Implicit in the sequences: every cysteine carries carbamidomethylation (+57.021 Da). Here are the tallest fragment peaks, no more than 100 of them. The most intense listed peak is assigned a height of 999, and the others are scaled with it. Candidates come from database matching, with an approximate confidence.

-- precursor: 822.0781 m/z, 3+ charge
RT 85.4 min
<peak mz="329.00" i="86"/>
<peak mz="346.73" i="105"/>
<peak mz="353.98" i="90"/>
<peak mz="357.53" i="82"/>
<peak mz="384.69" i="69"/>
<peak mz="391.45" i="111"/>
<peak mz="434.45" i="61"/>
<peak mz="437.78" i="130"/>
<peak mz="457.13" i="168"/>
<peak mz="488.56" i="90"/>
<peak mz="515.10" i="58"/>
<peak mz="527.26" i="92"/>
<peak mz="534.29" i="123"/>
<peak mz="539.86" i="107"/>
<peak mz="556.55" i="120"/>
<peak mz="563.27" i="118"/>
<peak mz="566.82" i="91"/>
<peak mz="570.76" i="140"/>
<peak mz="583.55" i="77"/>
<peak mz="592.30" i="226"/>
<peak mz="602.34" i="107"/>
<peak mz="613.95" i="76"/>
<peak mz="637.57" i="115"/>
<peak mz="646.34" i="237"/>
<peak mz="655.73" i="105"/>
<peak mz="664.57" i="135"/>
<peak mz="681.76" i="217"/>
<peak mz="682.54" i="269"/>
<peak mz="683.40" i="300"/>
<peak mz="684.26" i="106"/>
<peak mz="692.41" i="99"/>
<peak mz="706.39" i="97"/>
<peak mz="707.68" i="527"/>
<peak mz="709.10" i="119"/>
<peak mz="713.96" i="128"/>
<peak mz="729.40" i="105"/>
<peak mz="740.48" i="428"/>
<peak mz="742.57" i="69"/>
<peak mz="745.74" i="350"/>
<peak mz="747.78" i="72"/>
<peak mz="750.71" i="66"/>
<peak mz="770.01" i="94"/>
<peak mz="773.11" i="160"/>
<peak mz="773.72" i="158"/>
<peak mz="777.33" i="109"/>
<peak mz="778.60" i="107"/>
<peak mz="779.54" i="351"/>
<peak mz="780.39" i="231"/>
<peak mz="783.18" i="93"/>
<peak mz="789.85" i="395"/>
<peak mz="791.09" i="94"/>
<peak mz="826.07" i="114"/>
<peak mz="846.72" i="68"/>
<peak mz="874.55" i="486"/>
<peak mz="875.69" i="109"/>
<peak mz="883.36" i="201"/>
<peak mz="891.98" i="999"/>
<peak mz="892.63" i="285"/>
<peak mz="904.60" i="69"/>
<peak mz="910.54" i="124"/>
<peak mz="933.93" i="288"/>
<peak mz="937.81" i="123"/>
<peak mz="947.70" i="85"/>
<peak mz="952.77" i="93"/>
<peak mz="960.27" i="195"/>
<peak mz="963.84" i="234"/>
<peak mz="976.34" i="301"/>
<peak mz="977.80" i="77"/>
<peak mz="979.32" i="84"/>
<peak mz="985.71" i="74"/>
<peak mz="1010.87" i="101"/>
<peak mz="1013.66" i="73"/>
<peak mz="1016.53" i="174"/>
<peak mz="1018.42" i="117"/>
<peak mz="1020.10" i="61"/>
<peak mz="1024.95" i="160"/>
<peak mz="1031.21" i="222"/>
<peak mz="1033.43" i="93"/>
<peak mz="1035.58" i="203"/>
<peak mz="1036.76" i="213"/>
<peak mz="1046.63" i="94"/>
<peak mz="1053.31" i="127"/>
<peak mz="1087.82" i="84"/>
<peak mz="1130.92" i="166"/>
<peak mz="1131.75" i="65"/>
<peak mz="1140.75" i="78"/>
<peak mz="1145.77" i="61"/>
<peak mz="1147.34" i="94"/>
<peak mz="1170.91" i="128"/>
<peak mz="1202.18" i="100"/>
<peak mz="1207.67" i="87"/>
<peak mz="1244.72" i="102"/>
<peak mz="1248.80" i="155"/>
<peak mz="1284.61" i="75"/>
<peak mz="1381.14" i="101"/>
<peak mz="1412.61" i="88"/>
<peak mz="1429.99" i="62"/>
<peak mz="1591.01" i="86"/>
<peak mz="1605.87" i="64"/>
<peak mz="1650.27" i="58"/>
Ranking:
1) LPSPTSVPQQPASQATPMTQGQGR - 0.90
Modifications: none
Elemental formula: C103H170N32O36S
Precursor mass error: -2.1 ppm
Share of listed intensity explained: 28%
Cleavages seen: 12 of 23
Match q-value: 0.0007
Protein's organism: Bos taurus
Neutral mass: 2463.212 Da
Stretches of unproven order: L1-S6, P8-Q10, P11-A12, S13-Q14, T19-Q20, Q22-G23
Explained peaks: 437.78 y8++, 488.56 y9++, 527.26 y5-H2O, 583.55 b6, 602.34 b12++, 646.34 y6, 682.54 b7, 745.74 b15++, 777.33 y7, 779.54 b8 or y15++, 874.55 y8, 875.69 y8 13C, 891.98 y17++, 1024.95 b20++, 1035.58 b10 or y20++, 1046.63 y10, 1053.31 b21++, 1145.77 b23++, 1429.99 y14, 1591.01 b16

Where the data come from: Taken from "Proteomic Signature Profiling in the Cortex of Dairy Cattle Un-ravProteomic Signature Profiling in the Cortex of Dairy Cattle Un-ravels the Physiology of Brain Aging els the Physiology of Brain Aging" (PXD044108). Taxon: Bos taurus. Peptides were generated by digestion with trypsin. Spectra were acquired by CID fragmentation; the instrument was LTQ Orbitrap. Fragment masses are of low resolution, good to about 0.5 m/z.